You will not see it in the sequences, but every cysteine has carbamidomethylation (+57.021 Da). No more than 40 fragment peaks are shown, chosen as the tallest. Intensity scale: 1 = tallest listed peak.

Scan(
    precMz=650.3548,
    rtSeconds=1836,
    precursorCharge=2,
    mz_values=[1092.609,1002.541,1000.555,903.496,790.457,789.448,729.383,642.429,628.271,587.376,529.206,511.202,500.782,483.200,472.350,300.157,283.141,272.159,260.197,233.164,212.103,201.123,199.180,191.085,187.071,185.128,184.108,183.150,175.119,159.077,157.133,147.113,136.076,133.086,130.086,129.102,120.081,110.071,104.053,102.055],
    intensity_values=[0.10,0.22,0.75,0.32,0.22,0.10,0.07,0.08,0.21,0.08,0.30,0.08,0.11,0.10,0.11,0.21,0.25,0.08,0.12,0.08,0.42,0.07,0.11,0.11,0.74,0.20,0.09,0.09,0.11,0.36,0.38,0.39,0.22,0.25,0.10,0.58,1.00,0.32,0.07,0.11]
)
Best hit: DAIPNAMDVILK (firm)
Mods: none | Chemical formula: C57H98N14O18S | Precursor error: +3.6 ppm | Bonds covered: 8 of 11 | Observed mass: 1298.695 Da | Peptide ends: one end was not made by the enzyme | Stretches of unproven order: D1-A2, A6-M7, V9-I10
Ions assigned: imm. M at 104.053, y1-H2O at 129.102, y1-NH3 at 130.086, y1 at 147.113, a2 at 159.077, b2 at 187.071, y2 at 260.197, a3 at 272.159, PNA internal at 283.141, b3 at 300.157, y4 at 472.350, y9 2+ at 500.782, PNAMD internal at 529.206, y5 at 587.376, PNAMDV internal at 628.271, y7 at 789.448, y8 at 903.496, y9 at 1000.555

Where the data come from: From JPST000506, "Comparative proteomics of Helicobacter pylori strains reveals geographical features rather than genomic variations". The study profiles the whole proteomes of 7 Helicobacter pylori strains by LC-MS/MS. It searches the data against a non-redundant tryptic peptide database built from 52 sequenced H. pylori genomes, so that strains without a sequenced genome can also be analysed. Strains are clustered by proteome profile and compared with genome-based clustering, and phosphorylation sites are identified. Sample details: organism: Helicobacter pylori. The digestion used trypsin.